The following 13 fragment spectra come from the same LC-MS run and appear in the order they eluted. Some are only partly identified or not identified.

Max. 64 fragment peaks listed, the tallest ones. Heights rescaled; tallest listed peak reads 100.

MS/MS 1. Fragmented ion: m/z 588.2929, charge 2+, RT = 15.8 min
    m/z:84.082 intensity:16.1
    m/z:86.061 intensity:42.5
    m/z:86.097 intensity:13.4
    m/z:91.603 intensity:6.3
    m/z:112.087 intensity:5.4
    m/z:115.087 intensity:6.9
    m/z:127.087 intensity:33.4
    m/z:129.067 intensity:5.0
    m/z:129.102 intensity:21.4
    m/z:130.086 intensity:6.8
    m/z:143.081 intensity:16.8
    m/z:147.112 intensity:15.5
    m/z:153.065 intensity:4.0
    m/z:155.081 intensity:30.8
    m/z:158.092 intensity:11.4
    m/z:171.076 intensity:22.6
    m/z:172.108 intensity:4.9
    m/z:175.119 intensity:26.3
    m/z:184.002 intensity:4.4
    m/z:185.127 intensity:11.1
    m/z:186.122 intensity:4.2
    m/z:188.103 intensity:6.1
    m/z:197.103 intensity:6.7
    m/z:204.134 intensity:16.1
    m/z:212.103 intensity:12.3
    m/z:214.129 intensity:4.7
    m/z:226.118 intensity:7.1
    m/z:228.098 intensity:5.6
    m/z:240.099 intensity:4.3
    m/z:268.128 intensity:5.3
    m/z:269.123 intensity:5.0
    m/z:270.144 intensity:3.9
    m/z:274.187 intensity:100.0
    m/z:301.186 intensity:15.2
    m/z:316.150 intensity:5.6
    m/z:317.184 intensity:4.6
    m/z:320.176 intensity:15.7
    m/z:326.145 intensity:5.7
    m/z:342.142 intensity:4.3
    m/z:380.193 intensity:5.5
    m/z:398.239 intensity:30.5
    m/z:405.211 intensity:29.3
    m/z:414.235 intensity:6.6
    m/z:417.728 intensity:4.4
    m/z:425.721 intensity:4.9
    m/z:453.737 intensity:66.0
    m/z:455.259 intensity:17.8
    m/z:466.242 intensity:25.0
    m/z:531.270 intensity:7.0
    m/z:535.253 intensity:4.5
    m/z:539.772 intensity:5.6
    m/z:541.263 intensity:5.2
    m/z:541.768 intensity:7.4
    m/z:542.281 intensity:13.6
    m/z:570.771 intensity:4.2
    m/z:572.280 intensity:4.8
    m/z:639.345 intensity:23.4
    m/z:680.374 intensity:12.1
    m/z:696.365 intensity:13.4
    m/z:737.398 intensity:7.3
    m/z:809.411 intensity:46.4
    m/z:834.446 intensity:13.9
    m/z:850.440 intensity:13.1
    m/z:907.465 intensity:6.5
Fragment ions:
y1	147.112
y2	204.134
y3	301.186
y4	398.239
y5	455.259
y7	680.374
y8	737.398
y9	850.440
y9^2+	425.721
y10	907.465
y12^2+	531.270
b3	212.103
b4	269.123
b5	326.145
y1-H2O	129.102
y1-NH3	130.086
y2-H2O	186.122
imm(K-NH3)	84.082
Candidate: GGPGGP[Oxidation]GPQGPPGK - 0.70

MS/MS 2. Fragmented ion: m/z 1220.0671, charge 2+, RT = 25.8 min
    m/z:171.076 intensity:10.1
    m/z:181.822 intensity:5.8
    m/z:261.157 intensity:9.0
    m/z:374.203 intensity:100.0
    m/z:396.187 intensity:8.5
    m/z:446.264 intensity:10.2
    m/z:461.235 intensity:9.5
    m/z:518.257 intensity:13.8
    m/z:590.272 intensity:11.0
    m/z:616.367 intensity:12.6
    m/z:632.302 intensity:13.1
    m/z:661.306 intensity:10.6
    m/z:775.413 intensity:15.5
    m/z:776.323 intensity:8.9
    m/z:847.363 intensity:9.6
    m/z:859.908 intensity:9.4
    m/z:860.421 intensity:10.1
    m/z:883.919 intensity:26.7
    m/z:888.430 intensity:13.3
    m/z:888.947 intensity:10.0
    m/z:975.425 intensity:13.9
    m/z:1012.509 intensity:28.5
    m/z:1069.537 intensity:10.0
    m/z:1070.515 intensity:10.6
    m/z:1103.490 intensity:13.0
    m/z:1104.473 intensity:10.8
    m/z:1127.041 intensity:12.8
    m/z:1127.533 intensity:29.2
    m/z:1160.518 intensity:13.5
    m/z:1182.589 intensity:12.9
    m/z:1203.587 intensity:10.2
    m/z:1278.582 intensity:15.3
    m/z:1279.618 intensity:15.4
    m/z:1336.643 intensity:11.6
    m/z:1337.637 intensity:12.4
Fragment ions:
y3	261.157
y4	374.203
y5	461.235
y6	518.257
y7	632.302
y11	1012.509
y12	1069.537
y13	1182.589
y14	1279.618
y15	1336.643
y24^2+	1070.515
y25^2+	1127.041
b8	776.323
b9	847.363
b11	975.425
b12	1103.490
b13	1160.518
P[Oxidation]G internal	171.076
P[Oxidation]GPQ internal	396.187
P[Oxidation]GPQGH internal	590.272
y25^2+ iso1	1127.533
y15 iso1	1337.637
Candidate: GEP[Oxidation]GPQGHAGAQGPP[Oxidation]GPP[Oxidation]GINGSP[Oxidation]GGK - 0.70

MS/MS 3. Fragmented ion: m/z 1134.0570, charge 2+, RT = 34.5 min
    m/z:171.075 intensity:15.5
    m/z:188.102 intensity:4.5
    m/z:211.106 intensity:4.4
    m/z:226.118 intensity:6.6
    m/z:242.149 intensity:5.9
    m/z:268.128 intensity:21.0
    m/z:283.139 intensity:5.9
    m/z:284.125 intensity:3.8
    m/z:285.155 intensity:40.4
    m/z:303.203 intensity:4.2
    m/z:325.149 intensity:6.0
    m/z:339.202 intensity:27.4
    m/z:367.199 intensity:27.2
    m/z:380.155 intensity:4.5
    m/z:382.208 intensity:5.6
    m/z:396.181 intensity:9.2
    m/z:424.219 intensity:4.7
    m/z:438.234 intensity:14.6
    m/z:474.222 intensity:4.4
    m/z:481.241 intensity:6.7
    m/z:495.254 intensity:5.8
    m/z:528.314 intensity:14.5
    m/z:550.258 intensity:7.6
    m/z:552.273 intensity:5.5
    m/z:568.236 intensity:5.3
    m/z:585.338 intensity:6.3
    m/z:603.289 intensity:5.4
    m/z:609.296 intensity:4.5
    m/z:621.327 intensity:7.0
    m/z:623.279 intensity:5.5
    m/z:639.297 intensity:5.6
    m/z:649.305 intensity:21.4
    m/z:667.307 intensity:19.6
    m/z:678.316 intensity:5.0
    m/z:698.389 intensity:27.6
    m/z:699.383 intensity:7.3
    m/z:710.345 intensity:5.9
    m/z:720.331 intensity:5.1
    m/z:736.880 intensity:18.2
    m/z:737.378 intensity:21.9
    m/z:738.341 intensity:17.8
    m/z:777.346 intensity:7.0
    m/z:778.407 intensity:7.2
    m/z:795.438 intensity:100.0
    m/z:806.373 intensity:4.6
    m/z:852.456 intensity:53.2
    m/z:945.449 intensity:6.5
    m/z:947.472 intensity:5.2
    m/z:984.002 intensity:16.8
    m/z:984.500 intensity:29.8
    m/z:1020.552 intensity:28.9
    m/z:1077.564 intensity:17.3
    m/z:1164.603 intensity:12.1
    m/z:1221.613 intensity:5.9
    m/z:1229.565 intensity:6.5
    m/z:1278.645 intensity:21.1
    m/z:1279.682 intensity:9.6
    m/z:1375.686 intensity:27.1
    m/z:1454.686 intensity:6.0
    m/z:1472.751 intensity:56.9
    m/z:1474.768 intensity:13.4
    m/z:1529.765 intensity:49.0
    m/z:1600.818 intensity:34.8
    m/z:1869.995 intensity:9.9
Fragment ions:
y3	303.203
y5	528.314
y6	585.338
y7	698.389
y8	795.438
y9	852.456
y11	1020.552
y12	1077.564
y13	1164.603
y14	1221.613
y15	1278.645
y16	1375.686
y17	1472.751
y17^2+	736.880
y18	1529.765
y19	1600.818
y23^2+	984.002
b7	568.236
b8	667.307
b9	738.341
y8-NH3	778.407
b5-H2O	380.155
b9-H2O	720.331
b10-H2O	777.346
b16-H2O	1229.565
b19-H2O	1454.686
a9	710.345
P[Oxidation]G internal	171.075
PP[Oxidation] internal	211.106
PQ internal	226.118
GPP[Oxidation] internal	268.128
GPQ internal	283.139
QGV internal	285.155
GGPP[Oxidation] internal	325.149
PP[Oxidation]GV internal	367.199
PQGV internal	382.208
PP[Oxidation]GVA internal	438.234
PP[Oxidation]GVAG internal	495.254
PP[Oxidation]GPQG internal	550.258
y17^2+ iso1	737.378
y23^2+ iso1	984.500
Candidate: GEGGPP[Oxidation]GVAGPPGGSGPAGPP[Oxidation]GPQGVK - 0.75

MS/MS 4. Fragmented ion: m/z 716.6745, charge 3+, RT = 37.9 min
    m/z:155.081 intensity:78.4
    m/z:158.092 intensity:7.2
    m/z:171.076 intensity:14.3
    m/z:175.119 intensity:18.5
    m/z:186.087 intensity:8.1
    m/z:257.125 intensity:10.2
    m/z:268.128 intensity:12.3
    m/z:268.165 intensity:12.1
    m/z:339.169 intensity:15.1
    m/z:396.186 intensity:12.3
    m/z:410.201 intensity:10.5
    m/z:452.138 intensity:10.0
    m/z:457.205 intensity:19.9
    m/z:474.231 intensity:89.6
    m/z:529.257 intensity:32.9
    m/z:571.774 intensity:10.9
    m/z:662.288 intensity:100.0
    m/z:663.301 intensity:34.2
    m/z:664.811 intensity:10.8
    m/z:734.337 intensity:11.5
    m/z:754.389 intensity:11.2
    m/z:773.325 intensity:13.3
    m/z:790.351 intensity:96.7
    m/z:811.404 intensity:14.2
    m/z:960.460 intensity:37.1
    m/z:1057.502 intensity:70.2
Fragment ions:
y1	175.119
y4	474.231
y6	662.288
y7	790.351
y9	960.460
y10	1057.502
y10^2+	529.257
b4	257.125
b9	734.337
y1-NH3	158.092
y4-NH3	457.205
y7-NH3	773.325
GP internal	155.081
P[Oxidation]G internal	171.076
QG internal	186.087
GPP[Oxidation] internal	268.128
PGL internal	268.165
AGPP[Oxidation] internal	339.169
PP[Oxidation]GAA internal	410.201
Candidate: GAAGPP[Oxidation]GPP[Oxidation]GAAGTPGLQGMP[Oxidation]GER - 0.30

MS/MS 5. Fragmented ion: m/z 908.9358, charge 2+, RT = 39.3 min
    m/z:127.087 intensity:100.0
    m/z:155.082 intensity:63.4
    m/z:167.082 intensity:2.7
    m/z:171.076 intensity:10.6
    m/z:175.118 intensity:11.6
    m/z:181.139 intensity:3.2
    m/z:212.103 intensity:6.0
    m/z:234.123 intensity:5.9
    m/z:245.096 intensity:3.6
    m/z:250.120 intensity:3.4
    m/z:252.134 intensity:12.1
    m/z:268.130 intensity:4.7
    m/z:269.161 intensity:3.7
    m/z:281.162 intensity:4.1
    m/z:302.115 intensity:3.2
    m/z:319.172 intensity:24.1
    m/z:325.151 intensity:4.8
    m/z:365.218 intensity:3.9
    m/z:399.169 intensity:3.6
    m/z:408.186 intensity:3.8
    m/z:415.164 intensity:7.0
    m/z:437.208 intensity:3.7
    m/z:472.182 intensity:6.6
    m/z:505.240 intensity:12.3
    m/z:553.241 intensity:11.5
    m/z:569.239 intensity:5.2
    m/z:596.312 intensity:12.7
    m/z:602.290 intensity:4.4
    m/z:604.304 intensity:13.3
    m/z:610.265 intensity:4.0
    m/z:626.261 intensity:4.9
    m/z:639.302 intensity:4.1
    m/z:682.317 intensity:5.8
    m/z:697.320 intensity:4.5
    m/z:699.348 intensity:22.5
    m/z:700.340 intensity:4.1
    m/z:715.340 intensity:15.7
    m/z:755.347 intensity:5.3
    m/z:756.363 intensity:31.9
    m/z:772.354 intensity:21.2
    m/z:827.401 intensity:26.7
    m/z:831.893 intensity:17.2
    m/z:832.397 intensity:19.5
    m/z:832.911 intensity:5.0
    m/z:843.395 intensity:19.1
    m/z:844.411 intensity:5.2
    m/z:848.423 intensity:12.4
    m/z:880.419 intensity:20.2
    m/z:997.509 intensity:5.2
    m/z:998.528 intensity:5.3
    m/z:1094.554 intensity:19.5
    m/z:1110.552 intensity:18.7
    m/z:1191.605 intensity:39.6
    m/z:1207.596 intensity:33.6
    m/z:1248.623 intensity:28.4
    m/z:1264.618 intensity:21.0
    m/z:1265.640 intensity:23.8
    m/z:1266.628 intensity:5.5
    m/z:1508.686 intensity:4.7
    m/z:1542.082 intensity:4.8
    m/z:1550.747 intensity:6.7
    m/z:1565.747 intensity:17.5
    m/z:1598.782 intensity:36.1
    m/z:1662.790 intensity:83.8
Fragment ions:
y1	175.118
y3	319.172
y5	505.240
y6	602.290
y7	699.348
y8	756.363
y9	827.401
y11	997.509
y12	1094.554
y13	1191.605
y13^2+	596.312
y14	1248.623
y18	1662.790
y18^2+	831.893
y19^2+	880.419
b2	155.082
b3	268.130
b4	325.151
b6	569.239
b7	626.261
y7-NH3	682.317
y18-CH4SO	1598.782
y19-CH4SO^2+	848.423
b3-H2O	250.120
a2	127.087
P[Oxidation]G internal	171.076
PM[Oxidation] internal	245.096
GPP internal	252.134
GPM[Oxidation] internal	302.115
PPGL internal	365.218
PM[Oxidation]GP internal	399.169
P[Oxidation]GPM[Oxidation] internal	415.164
PM[Oxidation]GPPG internal	553.241
y18^2+ iso1	832.397
Candidate: GPP[Oxidation]GPM[Oxidation]GPPGLAGPPGESGR - 0.40; alternatively GPP[Oxidation]GPMGPP[Oxidation]GLAGPPGESGR - 0.20; alternatively GPP[Oxidation]GP[Oxidation]MGPPGLAGPPGESGR - 0.10
Positional isomers that this scan does not fully resolve.

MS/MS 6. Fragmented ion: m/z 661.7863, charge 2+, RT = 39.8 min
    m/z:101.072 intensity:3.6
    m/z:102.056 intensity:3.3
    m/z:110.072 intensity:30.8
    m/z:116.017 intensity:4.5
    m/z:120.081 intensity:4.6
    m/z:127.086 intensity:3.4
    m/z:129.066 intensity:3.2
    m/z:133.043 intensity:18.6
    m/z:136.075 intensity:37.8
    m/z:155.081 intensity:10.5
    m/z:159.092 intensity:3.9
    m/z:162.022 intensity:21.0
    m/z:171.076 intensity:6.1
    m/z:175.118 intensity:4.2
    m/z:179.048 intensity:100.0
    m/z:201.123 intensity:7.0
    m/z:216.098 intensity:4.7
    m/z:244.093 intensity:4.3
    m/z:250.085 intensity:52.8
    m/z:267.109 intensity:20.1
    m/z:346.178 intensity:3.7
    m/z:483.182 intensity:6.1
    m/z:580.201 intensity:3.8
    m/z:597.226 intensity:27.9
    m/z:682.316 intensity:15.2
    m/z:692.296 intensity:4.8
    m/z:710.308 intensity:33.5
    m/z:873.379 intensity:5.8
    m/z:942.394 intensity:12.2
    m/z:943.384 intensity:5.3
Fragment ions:
y1	179.048
y2	250.085
b2	267.109
b4	483.182
b5	597.226
b6	710.308
b7	873.379
b5-NH3	580.201
b6-H2O	692.296
b8-H2O	942.394
b8-NH3	943.384
a6	682.316
SI internal	201.123
EN-CO internal	216.098
EN internal	244.093
imm(E)	102.056
imm(H)	110.072
imm(C(cam))	133.043
imm(Y)	136.075
Candidate: HESENLYSIAC[Carbamidomethyl] - 0.99
Backbone bonds with an ion: 7 of 10
Protein: Collagen alpha-2(VI) chain (COL6A2, P12110)
Residues whose order the peaks leave open: H1-E2, S3-E4, S8-I9

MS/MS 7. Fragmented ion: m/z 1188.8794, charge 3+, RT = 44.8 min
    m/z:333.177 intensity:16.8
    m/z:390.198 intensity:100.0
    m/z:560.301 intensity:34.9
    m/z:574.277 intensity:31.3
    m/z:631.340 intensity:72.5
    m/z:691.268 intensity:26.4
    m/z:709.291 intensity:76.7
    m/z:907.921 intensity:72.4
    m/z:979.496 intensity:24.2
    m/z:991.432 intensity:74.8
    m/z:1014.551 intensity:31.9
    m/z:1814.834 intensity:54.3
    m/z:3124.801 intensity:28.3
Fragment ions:
y3	333.177
y4	390.198
y6	560.301
y7	631.340
y12	1014.551
y20	1814.834
y20^2+	907.921
b8	709.291
b11	991.432
b8-H2O	691.268
Candidate: GSEGSPGHPGQP[Oxidation]GPP[Oxidation]GPPGAP[Oxidation]GPC[Carbamidomethyl]C[Carbamidomethyl]GGVGAAAIAGIGGEK - 0.10; alternatively GSEGSPGHPGQP[Oxidation]GPPGPP[Oxidation]GAP[Oxidation]GPC[Carbamidomethyl]C[Carbamidomethyl]GGVGAAAIAGIGGEK - 0.10; alternatively GSEGSPGHPGQPGPP[Oxidation]GPP[Oxidation]GAP[Oxidation]GPC[Carbamidomethyl]C[Carbamidomethyl]GGVGAAAIAGIGGEK - 0.10
Positional isomers that this scan does not fully resolve.

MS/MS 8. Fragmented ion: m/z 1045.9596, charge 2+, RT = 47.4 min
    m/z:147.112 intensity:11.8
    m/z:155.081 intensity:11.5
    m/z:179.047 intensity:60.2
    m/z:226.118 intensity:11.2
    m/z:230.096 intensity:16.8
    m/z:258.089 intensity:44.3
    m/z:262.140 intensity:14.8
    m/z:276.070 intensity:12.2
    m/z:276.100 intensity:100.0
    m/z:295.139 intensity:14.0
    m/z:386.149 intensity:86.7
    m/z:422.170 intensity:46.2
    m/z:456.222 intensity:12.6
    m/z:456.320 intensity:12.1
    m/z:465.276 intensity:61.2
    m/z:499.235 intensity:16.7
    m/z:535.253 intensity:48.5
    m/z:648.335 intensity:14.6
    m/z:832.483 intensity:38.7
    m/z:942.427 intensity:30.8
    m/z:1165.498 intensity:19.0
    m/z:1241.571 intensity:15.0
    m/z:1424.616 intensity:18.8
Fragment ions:
y1	147.112
y2	262.140
y3	422.170
y4	535.253
y5	648.335
y10	1165.498
PC[Carbamidomethyl]Q internal	386.149
PC[Carbamidomethyl]QI internal	499.235
Candidate: PAPC[Carbamidomethyl]QIC[Carbamidomethyl]VC[Carbamidomethyl]DNGAILC[Carbamidomethyl]DK - 0.90
Backbone bonds with an ion: 6 of 17
Protein: Collagen alpha-2(V) chain (COL5A2, P05997)
Residues whose order the peaks leave open: P1-V8, C9-A13

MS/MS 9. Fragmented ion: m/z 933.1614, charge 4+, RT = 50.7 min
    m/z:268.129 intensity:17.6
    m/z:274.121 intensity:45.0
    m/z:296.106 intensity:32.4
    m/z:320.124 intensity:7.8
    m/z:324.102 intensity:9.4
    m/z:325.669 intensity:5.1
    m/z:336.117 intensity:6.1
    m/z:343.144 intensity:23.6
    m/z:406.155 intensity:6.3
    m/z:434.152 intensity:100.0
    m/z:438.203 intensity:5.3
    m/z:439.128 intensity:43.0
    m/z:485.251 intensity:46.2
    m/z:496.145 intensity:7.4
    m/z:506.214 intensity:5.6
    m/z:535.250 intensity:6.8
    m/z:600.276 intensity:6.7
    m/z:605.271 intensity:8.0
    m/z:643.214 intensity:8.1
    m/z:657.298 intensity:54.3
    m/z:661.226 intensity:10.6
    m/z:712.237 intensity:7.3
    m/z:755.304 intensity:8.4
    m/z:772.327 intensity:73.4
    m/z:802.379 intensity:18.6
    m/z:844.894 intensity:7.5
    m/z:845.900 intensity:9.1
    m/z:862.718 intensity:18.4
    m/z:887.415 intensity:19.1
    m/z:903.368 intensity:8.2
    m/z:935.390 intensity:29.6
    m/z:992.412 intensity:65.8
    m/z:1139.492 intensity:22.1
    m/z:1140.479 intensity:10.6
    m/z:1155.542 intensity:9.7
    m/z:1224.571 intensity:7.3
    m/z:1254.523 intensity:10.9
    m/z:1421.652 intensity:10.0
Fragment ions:
y3	485.251
y4	600.276
y5	657.298
y6	772.327
y7	935.390
y8	992.412
y9	1139.492
y10	1254.523
b6	605.271
b10	887.415
b16	1421.652
b19^2+	844.894
y6-NH3	755.304
GPP[Oxidation] internal	268.129
DFG internal	320.124
GYD internal	336.117
PP[Oxidation]GPP[Oxidation]G internal	535.250
Candidate: GPQGHQGPAGPP[Oxidation]GPP[Oxidation]GP[Oxidation]PGP[Oxidation]PGVSGGGYDFGYDGDFYR - 0.10; alternatively GPQGHQGPAGP[Oxidation]P[Oxidation]GPPGPP[Oxidation]GP[Oxidation]PGVSGGGYDFGYDGDFYR - 0.10; alternatively GPQGHQGPAGP[Oxidation]P[Oxidation]GPPGP[Oxidation]PGPP[Oxidation]GVSGGGYDFGYDGDFYR - 0.10
Positional isomers that this scan does not fully resolve.

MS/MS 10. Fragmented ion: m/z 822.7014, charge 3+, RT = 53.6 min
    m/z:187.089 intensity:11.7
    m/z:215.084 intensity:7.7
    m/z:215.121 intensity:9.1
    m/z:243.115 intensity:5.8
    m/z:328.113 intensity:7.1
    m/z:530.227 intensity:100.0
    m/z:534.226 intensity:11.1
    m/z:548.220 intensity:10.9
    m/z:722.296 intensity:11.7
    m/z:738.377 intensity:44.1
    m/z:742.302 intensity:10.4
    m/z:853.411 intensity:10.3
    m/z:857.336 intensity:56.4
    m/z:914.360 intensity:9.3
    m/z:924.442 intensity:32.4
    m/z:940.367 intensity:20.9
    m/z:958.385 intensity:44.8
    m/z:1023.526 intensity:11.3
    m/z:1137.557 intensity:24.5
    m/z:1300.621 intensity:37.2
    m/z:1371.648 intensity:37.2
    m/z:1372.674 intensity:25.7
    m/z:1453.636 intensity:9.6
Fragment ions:
y6	738.377
y7	853.411
y8	924.442
y9	1023.526
y10	1137.557
y11	1300.621
y12	1371.648
b5	530.227
b7	742.302
b8	857.336
b9	958.385
b10^2+	548.220
b13^2+	722.296
b2-H2O	243.115
b9-H2O	940.367
PDD internal	328.113
Candidate: M[Oxidation]IATD[Dehydrated]PDDTHAYNVADFESLSR - 0.35; alternatively M[Oxidation]IATDPD[Dehydrated]DTHAYNVADFESLSR - 0.20; alternatively M[Oxidation]IATDPDD[Dehydrated]THAYNVADFESLSR - 0.15; alternatively M[Oxidation]IAT[Dehydrated]DPDDTHAYNVADFESLSR - 0.10
Positional isomers that this scan does not fully resolve.
Protein: Collagen alpha-1(XII) chain (COL12A1, Q99715)

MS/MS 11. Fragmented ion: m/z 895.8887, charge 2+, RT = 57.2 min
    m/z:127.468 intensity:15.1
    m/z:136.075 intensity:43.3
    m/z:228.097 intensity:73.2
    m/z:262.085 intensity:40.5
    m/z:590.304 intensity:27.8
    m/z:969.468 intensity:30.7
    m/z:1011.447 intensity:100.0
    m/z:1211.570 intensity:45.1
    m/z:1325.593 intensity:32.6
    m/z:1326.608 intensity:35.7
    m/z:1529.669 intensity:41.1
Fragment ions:
y5	590.304
y9	1011.447
y11	1211.570
y12	1325.593
y14	1529.669
b2	262.085
Candidate: TC[Carbamidomethyl]GFNSIGC[Carbamidomethyl]GFRPGNF - 0.90
Backbone bonds with an ion: 5 of 15
Protein: Keratin, type II cuticular Hb3 (KRT83, P78385)
Residues whose order the peaks leave open: T1-C2, G3-F4, S6-I7, G8-F11, R12-F16

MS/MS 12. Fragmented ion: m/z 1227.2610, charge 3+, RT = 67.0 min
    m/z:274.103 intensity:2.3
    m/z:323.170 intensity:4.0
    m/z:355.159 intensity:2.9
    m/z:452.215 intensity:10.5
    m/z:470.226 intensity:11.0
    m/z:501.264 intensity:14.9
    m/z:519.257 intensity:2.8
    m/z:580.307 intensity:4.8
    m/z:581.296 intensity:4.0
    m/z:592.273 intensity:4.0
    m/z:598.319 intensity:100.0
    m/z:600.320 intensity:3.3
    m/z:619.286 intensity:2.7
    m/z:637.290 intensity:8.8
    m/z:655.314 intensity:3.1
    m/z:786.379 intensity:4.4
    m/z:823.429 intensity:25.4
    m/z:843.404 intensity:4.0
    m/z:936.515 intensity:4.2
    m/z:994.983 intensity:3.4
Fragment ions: no ion series assigned
Candidate: unassigned

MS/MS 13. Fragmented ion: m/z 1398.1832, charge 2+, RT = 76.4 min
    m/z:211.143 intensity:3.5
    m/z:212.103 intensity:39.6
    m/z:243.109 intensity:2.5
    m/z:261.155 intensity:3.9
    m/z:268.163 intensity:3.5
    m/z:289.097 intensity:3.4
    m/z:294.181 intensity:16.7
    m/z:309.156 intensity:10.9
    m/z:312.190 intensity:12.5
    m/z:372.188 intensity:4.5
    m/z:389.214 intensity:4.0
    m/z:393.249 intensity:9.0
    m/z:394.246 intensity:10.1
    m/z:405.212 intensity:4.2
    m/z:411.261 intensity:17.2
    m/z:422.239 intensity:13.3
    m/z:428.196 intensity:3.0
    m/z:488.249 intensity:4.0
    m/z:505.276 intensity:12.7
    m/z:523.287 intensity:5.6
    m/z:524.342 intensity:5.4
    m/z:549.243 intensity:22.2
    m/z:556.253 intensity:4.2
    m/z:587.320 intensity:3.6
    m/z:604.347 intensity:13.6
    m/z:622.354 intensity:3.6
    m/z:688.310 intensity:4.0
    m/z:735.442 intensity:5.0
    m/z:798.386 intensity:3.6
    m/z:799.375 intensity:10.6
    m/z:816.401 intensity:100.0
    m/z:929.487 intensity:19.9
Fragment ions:
y3	261.155
y4	389.214
y5	549.243
y8	816.401
y9	929.487
b2	212.103
b3	309.156
b4	422.239
b5	523.287
b6	622.354
b7	735.442
y4-NH3	372.188
y8-NH3	799.375
b4-NH3	405.212
b5-H2O	505.276
b6-H2O	604.347
a4	394.246
PI internal	211.143
QGG internal	243.109
LPG internal	268.163
C[Carbamidomethyl]Q internal	289.097
PIT-H2O internal	294.181
PIT internal	312.190
PITV internal	411.261
PGLC[Carbamidomethyl] internal	428.196
PITVI internal	524.342
PGLC[Carbamidomethyl]Q internal	556.253
Candidate: PNPITVILEDIDEC[Carbamidomethyl]QELPGLC[Carbamidomethyl]QGGK - 0.90
Backbone bonds with an ion: 11 of 24
Protein: Fibrillin-1 (FBN1, P35555)
Residues whose order the peaks leave open: P1-N2, L8-E16, P18-L20, G23-K25

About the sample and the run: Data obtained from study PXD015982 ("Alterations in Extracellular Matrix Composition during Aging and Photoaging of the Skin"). The sample originates from Homo sapiens. Sample details: material: skin, forearm (sun-exposed). The protease here was trypsin. Instrument for these spectra: LTQ Orbitrap Velos.